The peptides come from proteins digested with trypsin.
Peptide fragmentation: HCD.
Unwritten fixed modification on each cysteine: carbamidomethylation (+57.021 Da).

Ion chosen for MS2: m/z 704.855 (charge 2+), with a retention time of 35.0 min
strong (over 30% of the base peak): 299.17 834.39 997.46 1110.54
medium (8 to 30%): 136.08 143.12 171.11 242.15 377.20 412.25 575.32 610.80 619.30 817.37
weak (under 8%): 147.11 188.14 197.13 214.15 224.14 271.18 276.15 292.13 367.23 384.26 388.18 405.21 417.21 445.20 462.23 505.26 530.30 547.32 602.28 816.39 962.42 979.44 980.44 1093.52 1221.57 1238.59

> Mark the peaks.
147.11 y(1); 276.15 y(2); 377.20 y(3); 505.26 y(4); 619.30 y(5); 834.39 y(7); 997.46 y(8); 1110.54 y(9); 1238.59 y(10); 171.11 b(2); 299.17 b(3); 412.25 b(4); 575.32 b(5); 816.39 y(7)-18; 817.37 y(7)-17; 979.44 y(8)-18; 1093.52 y(9)-17; 1221.57 y(10)-17; 610.80 y(10)-18(2+); 143.12 a(2); 271.18 a(3); 384.26 a(4); 547.32 a(5); 214.15 internal LQ-28; 242.15 internal LQ; 292.13 internal YQ; 405.21 internal QLY; 136.08 immonium Y

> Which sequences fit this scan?
GLQLYQSNQTEK
P(correct): 99%